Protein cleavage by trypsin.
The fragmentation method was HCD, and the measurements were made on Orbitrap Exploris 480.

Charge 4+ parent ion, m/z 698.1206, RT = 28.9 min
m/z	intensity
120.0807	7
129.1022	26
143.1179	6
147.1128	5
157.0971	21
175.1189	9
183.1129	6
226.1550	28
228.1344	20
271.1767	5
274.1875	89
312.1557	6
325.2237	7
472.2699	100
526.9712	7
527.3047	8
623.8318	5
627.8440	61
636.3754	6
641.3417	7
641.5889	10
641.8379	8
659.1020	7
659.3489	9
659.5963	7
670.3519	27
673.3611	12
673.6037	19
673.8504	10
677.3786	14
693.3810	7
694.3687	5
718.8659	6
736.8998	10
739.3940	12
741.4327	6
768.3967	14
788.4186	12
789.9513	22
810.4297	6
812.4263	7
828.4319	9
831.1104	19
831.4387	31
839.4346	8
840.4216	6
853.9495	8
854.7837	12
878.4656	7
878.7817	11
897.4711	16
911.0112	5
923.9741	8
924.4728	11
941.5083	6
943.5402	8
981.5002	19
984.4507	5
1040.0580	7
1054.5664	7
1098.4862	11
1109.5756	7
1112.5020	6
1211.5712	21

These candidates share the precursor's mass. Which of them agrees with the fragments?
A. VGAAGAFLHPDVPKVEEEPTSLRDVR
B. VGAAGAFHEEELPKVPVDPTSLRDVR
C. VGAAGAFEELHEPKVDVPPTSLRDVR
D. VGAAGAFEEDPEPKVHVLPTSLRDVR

B, that is, VGAAGAFHEEELPKVPVDPTSLRDVR.

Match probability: 99%
Peak identities: immonium F 120.0807; a2 129.1022; b2 157.0971; y1 175.1189; internal-PK 226.1550; b3 228.1344; y2 274.1875; internal-PVD 312.1557; internal-PKV 325.2237; y8 2+ 472.2699; y14 3+ 526.9712; y4-H2O 527.3047; y11 2+ 627.8440; internal-PKVPVD 636.3754; y23 4+ 641.3417; y23 4+ M+1 641.5889; y23 4+ M+2 641.8379; y24 4+ 659.1020; y24 4+ M+1 659.3489; y24 4+ M+2 659.5963; internal-PTSLRD 670.3519; y12 2+ 677.3786; b14 2+ 718.8659; y19 3+ 739.3940; y13 2+ 741.4327; b15 2+ 768.3967; y20 3+ 788.4186; y14 2+ 789.9513; y22 3+ 831.1104; y22 3+ M+1 831.4387; b24 3+ 839.4346; y23 3+ 854.7837; y24 3+ 878.4656; y25 3+ 897.4711; y16 2+ 911.0112; b18 2+ 923.9741; b18 2+ M+1 924.4728; y8 943.5402; y18 2+ 1040.0580; b11 1098.4862; b12 1211.5712